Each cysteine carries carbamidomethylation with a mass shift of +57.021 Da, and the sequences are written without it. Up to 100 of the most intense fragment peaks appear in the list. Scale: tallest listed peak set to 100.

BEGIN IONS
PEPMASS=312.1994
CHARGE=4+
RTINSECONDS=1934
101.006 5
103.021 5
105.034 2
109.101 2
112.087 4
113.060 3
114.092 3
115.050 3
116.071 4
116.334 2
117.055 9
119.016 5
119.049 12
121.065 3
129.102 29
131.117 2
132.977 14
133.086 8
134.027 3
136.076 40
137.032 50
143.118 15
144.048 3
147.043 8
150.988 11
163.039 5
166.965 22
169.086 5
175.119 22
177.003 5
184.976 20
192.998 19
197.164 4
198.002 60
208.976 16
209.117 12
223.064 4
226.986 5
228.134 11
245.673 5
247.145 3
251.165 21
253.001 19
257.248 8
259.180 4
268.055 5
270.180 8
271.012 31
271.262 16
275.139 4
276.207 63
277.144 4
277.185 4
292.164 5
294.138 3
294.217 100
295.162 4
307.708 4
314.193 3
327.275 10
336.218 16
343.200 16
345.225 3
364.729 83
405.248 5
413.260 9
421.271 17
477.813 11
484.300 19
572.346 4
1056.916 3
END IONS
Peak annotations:
ion	m/z
y1 +R	175.119
y4(2+) +AVR	251.165
y5(2+) +L	307.708
y6(2+) +G	336.218
y7(2+) +G	364.729
y8(2+) +L	421.271
y9(2+) +L	477.813
b2 +YK	292.164
b3 +L	405.248
y2-NH3	314.193
y3-NH3	413.260
y4-NH3	484.300
b2-NH3	275.139
int LGG	228.134
imm(R-NH3)	112.087
imm(Y)	136.076
ID: YKLLGGLAVRR, 0.99
Modifications: none; Calculated mass: 1244.7717 Da; Error: -2.6 ppm; Share of listed intensity explained: 29%; Protein: Small ribosomal subunit protein uS3 (RPS3, P23396); Location: 107-117

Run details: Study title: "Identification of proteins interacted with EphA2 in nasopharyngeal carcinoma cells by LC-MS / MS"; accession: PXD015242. The sample material stems from Homo sapiens. The sample: strain: 5-8F nasopharyngeal carcinoma cell line; material: cell lysate; health: nasopharyngeal carcinoma; extract: anti-EphA2 co-immunoprecipitate, SDS-PAGE in-gel tryptic digest. Proteins were digested with trypsin. Which instrument and fragmentation? Q Exactive and HCD.